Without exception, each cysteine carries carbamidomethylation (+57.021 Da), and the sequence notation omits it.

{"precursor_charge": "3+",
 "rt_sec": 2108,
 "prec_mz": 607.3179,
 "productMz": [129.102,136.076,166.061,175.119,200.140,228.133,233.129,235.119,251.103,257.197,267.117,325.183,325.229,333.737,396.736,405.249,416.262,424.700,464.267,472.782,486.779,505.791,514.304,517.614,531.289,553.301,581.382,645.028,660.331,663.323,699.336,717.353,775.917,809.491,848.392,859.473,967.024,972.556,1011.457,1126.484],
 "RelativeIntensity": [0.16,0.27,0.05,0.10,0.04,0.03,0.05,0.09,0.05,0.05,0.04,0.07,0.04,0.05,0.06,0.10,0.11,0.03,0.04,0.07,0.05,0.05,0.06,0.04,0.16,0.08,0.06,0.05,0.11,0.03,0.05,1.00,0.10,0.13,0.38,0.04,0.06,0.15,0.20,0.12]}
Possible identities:
1) KKPLNIDYMGEDQLR 0.99
Monoisotopic mass: 1818.9298 Da; Share of listed intensity explained: 78%; Organism: Mus musculus; Residues whose order the peaks leave open: P3-N5, Q13-L14
Peak assignments: b2 2+ (129.102); imm Y (136.076); y1 (175.119); internal LN-CO (200.140); internal LN (228.133); b2 (257.197); b7-NH3 2+ (396.736); b7 2+ (405.249); y3 (416.262); y7 2+ (424.700); b8 2+ (486.779); y4 (531.289); internal PLNID (553.301); b5 (581.382); y5 (660.331); y6-H2O (699.336); y6 (717.353); b7 (809.491); y7 (848.392); b8 (972.556); y8 (1011.457); y9 (1126.484)

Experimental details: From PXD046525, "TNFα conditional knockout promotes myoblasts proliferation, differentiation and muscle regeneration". Species: Mus musculus. The protease used was trypsin. Mass spectrometer: Orbitrap Exploris 480. Fragmentation method: HCD.